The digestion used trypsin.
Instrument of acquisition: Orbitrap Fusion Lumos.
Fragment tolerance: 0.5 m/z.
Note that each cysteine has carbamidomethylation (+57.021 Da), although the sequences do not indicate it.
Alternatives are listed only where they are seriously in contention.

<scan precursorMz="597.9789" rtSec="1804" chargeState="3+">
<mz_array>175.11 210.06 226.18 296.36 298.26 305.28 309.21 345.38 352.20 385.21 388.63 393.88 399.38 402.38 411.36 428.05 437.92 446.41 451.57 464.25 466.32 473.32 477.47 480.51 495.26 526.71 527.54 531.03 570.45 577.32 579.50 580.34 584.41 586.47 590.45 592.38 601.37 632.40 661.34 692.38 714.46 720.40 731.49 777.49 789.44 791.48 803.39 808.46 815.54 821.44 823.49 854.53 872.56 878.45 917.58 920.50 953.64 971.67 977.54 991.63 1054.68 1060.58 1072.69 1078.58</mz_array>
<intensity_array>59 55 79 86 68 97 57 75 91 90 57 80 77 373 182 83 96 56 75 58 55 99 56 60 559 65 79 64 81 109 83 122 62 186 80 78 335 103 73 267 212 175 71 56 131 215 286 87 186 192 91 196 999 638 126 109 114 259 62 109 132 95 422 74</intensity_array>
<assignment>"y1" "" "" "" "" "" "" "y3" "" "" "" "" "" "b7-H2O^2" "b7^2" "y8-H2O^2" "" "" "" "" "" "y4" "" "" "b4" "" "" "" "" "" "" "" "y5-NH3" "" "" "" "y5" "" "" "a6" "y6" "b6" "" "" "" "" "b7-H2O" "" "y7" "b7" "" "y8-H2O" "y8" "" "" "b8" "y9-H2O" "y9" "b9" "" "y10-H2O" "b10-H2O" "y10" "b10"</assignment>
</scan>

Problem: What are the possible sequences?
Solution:
1) HGWNPQTVGTLQQAVR 99%

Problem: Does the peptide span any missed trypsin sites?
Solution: Zero.

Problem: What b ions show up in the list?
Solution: b4, b6, b7, b8, b9 and b10.